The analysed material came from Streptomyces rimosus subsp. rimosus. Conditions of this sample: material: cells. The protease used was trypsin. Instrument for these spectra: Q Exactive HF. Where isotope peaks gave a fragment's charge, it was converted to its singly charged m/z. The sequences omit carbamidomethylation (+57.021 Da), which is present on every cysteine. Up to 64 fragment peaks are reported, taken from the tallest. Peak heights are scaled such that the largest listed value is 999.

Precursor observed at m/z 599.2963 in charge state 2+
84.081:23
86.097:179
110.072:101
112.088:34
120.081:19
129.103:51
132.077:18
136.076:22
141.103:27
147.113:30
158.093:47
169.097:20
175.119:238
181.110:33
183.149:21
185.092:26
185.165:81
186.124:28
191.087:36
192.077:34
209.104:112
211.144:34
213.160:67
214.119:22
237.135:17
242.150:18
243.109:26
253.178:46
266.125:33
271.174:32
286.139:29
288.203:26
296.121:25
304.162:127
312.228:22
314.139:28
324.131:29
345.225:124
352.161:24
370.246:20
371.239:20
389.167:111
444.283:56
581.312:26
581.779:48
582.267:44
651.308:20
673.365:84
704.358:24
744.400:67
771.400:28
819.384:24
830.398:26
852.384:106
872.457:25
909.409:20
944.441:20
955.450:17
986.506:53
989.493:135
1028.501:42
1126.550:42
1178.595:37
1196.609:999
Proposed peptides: {"AHGLDLATDER": 0.99}
PTMs: none
Calculated mass: 1196.5786 Da
Mass error: -0.4 ppm
Explained intensity: 29%
Cleavages seen: 7 of 10
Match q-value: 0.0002
From protein: Bifunctional RNase H/acid phosphatase (SRIMR7_21690, A0ABY3Z3T4)
Protein's organism: Streptomyces rimosus
Neutral mass: 1196.578 Da
Identified fragments: y1 (175.12) | imm. L/I (86.10) | y9 (989.49) | y2 (304.16) | b2 (209.10) | imm. H (110.07) | y1-NH3 (158.09) | y10 (1126.55) | imm. R-NH3 (112.09) | b3 (266.13) | a2 (181.11) | int(GLD) (286.14) | y6 (704.36) | y7 (819.38)